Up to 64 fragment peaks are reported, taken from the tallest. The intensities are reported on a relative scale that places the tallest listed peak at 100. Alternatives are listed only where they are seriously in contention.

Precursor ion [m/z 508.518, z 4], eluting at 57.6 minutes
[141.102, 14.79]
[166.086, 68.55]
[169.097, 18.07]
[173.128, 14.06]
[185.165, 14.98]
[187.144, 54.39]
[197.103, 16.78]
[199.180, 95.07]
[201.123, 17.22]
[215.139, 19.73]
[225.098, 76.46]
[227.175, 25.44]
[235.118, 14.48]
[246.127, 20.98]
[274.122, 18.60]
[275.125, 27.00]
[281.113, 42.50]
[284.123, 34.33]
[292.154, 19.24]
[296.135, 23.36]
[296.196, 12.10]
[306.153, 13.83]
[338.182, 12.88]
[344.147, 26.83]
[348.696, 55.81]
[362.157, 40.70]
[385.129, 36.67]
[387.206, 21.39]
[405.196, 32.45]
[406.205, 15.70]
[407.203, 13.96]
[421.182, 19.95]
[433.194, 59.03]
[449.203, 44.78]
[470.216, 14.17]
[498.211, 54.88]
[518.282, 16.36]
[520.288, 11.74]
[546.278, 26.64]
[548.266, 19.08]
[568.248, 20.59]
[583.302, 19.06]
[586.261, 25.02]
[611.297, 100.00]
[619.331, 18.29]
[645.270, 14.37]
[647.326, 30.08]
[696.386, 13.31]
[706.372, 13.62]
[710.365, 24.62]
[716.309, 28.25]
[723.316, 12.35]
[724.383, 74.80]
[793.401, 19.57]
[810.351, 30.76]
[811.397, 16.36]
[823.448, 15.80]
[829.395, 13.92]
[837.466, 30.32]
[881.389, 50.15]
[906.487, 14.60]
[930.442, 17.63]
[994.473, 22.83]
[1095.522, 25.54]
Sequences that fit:
1) LLSHC[+57.0215]LLVTLASHHPADF, probability 99%
PTMs: carbamidomethylation on C5
Chemical formula: C92H143N25O25S
Theoretical neutral mass: 2030.0408 Da
Neutral mass: 2030.043 Da
Termini: one end was not made by the enzyme
Residues whose order the peaks leave open: S3-C5, P15-A16
Marked peaks:
166.086 y1
281.113 y2
449.203 y4
586.261 y5
723.316 y6
810.351 y7
881.389 y8
994.473 y9
1095.522 y10
548.266 y10^2
227.175 b2
611.297 b5
306.153 b5^2
724.383 b6
837.466 b7
568.248 y5-H2O
296.196 b3-H2O
706.372 b6-H2O
199.180 a2
583.302 a5
696.386 a6
284.123 int. PAD
296.135 int. ASH
338.182 int. LSH
344.147 int. SHH-H2O
362.157 int. SHH
385.129 int. SHC[+57.0215]
387.206 int. C[+57.0215]LL
421.182 int. HPAD
433.194 int. ASHH
498.211 int. LSHC[+57.0215]

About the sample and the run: Sample details: genotype: wild type; material: lung. Protease used: trypsin. The fragmentation method was HCD.